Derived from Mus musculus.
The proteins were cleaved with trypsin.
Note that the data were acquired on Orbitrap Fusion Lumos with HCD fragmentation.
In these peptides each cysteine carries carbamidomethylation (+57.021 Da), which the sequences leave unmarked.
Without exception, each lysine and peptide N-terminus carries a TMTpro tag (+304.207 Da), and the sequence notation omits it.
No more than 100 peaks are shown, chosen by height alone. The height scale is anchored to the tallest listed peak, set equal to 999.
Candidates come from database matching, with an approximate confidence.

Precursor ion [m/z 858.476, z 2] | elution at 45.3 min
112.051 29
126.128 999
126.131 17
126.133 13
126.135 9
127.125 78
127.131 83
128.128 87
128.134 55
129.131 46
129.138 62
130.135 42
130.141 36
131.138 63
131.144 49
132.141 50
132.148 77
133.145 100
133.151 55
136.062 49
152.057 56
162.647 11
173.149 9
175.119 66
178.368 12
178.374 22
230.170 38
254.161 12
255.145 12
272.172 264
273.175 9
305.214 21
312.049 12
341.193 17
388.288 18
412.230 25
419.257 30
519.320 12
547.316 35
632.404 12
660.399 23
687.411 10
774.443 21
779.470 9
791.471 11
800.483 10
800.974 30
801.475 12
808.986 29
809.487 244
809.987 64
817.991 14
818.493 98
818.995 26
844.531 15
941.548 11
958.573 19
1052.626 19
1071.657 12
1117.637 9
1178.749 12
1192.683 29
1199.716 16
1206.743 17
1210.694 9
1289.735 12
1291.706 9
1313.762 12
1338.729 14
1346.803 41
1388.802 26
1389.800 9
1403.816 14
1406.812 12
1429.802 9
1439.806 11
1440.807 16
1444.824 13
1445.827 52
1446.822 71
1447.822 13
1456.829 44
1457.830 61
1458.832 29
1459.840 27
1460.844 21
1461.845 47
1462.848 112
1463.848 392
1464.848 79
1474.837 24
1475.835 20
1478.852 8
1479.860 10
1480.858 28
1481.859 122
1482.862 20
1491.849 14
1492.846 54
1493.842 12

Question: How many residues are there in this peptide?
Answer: Number of residues: 9.

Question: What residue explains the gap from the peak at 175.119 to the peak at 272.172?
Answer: Subtraction gives 97.053, which matches the residue mass of proline (P) (97.053).

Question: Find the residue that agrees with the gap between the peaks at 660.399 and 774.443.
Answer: A gap of 114.044 fits asparagine (N), residue mass 114.043.

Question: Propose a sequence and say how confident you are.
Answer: NQINKAS[+79.9663]PR (99%)

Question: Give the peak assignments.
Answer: 175.119 is y1, 272.172 is y2, 419.257 is b1, 547.316 is b2, 660.399 is b3, 774.443 is b4, 1206.743 is b5, 254.161 is y2-H2O, 255.145 is y2-NH3, 341.193 is y3-H3PO4, 412.230 is y4-H3PO4, 844.531 is y5-H3PO4, 958.573 is y6-H3PO4, 1071.657 is y7-H3PO4, 1199.716 is y8-H3PO4, 1346.803 is b7-H3PO4, 519.320 is a2, 632.404 is a3, 1178.749 is a5, 809.487 is precursor-H3PO4 2+, 305.214 is whole tag, 126.128 is reporter, 126.131 is reporter, 126.133 is reporter, 126.135 is reporter, 127.125 is reporter, 127.131 is reporter, 128.128 is reporter, 128.134 is reporter, 129.131 is reporter, 129.138 is reporter, 130.135 is reporter, 130.141 is reporter, 131.138 is reporter, 131.144 is reporter, 132.141 is reporter, 132.148 is reporter, 133.145 is reporter, 133.151 is reporter, 273.175 is y2 iso1, 809.987 is precursor-H3PO4 2+ iso1

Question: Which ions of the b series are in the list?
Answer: b1, b2, b3, b4 and b5.

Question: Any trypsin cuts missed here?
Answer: 1 altogether: after K5.

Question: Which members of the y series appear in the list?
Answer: y1 and y2.

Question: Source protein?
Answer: Translocon-associated protein subunit alpha (Ssr1, Q9CY50), residues 262 to 270.